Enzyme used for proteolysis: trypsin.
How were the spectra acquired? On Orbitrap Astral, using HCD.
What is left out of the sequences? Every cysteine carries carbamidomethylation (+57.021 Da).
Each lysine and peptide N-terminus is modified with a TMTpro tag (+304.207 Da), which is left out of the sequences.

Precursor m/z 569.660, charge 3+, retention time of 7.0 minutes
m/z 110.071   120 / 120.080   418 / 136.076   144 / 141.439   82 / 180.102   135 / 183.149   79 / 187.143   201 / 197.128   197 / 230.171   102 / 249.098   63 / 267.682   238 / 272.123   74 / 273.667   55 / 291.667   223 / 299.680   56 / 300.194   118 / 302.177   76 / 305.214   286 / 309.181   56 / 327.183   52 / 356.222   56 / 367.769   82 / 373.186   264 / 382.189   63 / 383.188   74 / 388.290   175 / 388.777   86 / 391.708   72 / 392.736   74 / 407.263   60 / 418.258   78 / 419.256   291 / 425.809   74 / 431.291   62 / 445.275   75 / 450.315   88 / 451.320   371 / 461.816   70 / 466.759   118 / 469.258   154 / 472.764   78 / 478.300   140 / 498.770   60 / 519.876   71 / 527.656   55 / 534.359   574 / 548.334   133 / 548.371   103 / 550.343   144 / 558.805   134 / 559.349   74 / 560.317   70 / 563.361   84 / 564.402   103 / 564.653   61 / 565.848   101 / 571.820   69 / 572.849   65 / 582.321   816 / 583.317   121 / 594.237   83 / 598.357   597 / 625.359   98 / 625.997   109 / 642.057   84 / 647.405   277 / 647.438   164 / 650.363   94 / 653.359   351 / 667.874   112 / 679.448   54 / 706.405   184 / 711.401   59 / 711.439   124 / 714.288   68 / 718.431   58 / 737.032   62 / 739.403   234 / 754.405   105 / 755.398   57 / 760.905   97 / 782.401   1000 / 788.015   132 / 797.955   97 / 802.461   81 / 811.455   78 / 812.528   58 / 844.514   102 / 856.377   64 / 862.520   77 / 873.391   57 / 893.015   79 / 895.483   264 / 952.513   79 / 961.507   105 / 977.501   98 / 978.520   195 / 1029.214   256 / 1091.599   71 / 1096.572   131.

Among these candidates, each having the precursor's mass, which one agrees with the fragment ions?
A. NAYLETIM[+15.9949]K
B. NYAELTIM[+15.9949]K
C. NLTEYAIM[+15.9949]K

B

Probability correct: 99%
Labelled peaks:
m/z 782.401: b4
m/z 582.321: b2
m/z 598.357: y2
m/z 534.359: y2-CH4SO
m/z 451.320: y1
m/z 653.359: b3
m/z 419.256: b1
m/z 305.214: intact tag
m/z 895.483: b5
m/z 267.682: y2-CH4SO++
m/z 978.520: b6-H2O
m/z 647.438: y3-CH4SO
m/z 136.076: imm. Y
m/z 711.439: y3
m/z 754.405: a4
m/z 625.359: a3
m/z 1091.599: b7-H2O
m/z 356.222: y3++
m/z 299.680: y2++